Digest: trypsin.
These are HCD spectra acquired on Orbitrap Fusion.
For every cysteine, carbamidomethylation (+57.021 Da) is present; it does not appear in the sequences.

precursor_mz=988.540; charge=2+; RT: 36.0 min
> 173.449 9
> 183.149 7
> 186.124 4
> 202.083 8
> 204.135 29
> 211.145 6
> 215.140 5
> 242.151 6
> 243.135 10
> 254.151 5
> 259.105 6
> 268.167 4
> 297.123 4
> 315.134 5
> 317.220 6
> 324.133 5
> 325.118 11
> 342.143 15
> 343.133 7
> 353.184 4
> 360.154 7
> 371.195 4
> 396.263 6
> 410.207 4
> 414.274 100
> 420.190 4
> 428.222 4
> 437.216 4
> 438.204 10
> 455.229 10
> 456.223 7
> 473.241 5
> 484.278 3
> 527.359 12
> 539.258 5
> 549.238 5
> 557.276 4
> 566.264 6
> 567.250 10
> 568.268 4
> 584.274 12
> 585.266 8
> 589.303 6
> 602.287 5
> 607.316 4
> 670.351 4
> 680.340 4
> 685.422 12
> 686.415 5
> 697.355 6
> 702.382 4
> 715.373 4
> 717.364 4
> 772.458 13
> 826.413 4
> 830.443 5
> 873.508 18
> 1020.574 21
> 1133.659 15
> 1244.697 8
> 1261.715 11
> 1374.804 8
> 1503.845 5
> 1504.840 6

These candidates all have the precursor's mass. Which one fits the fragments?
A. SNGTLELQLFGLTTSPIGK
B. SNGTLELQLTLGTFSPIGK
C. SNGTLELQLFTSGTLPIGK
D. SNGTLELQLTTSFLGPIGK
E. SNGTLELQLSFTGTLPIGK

The answer is C, SNGTLELQLFTSGTLPIGK. Counting the matched b and y ions gives 15 for A, 14 for B, 18 for C, 14 for D and 16 for E.

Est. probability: 0.99
Ions assigned: {"414.274": "y4", "204.135": "y2", "1020.574": "y10", "873.508": "y9", "1133.659": "y11", "342.143": "b4-H2O", "772.458": "y8", "527.359": "y5", "584.274": "b6-H2O", "685.422": "y7", "1261.715": "y12", "455.229": "b5-H2O", "243.135": "int. LE", "1374.804": "y13", "202.083": "b2", "1244.697": "y12-NH3", "183.149": "int. LP-CO", "360.154": "b4", "242.151": "int. LQ", "259.105": "b3", "396.263": "y4-H2O", "697.355": "b7-H2O", "211.145": "int. LP", "1504.840": "y14 13C", "317.220": "y3", "473.241": "b5", "1503.845": "y14", "215.140": "int. TL", "602.287": "b6", "268.167": "int. PIG", "186.124": "y2-H2O", "371.195": "int. ELQ", "715.373": "b7", "353.184": "int. ELQ-H2O", "484.278": "int. LELQ"}